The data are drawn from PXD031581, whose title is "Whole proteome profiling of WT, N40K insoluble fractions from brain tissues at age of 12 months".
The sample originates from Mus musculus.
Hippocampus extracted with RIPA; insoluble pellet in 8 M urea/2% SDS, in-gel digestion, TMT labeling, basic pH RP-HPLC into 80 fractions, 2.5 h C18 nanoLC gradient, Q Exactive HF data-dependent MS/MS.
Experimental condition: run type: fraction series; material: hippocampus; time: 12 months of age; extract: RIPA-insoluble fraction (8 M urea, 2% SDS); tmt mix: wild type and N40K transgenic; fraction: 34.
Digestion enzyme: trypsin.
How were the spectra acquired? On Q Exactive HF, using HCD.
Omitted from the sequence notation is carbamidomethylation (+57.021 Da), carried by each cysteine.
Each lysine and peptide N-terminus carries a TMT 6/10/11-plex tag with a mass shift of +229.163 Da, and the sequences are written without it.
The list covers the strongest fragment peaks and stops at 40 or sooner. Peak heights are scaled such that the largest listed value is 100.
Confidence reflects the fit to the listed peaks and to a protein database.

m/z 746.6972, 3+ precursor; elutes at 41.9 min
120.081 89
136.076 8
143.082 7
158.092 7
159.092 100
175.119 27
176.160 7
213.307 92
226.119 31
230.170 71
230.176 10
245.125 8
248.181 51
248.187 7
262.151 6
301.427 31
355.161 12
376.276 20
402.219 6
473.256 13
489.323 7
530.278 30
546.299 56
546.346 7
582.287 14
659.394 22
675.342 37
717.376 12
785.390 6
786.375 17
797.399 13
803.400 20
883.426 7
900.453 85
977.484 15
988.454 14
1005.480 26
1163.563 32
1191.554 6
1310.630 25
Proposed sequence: TRDDSSGGWFPQEGGGISR (99%)
Modifications: only the fixed ones; Formula: C92[13C]4H145N28[15N]O33; Calculated mass: 2237.0664 Da; Matched intensity: 65%; Bonds covered: 9 of 18; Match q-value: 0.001; Protein match: Sprouty-related, EVH1 domain-containing protein 2 (Spred2, Q924S7); Residues: 22-40; Measured neutral mass: 2237.070 Da
Labelled peaks: imm. F (120.081), y1-NH3 (158.092), imm. W (159.092), y1 (175.119), int. PQ (226.119), whole tag (230.170), y2-NH3 (245.125), y2 (262.151), int. PQE (355.161), y6 (546.299), y7 (675.342), b4 (717.376), y8-H2O (785.390), y8-NH3 (786.375), y8 (803.400), y9-NH3 (883.426), y9 (900.453), a8 (977.484), b8-NH3 (988.454), b8 (1005.480), a9 (1163.563), b9 (1191.554)